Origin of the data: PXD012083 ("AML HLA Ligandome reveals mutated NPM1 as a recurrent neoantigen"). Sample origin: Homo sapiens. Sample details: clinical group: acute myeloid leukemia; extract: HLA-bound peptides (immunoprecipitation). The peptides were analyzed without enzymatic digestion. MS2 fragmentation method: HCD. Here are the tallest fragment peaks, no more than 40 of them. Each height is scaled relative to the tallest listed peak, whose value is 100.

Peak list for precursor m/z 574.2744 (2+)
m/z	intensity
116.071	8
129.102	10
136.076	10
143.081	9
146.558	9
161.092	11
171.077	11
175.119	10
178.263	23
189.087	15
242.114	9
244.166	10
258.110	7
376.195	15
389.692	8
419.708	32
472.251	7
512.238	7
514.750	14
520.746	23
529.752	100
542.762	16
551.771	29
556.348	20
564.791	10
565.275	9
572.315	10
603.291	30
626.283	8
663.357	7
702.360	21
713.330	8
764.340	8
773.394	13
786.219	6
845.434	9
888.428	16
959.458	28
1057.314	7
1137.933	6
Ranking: {"STADAVMNNPK": 0.99}
Modified residues: none
Elemental formula: C46H78N14O18S
Theoretical neutral mass: 1146.5339 Da
Precursor mass error: +0.3 ppm
Matched intensity: 31%
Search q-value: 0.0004
Taxon: Bos taurus
Marked peaks: y1-H2O 129.102 | a2 161.092 | b2-H2O 171.077 | b2 189.087 | b3-H2O 242.114 | y2 244.166 | internal ADA 258.110 | y4 472.251 | y5 603.291 | y6 702.360 | y7 773.394 | y8 888.428 | y9 959.458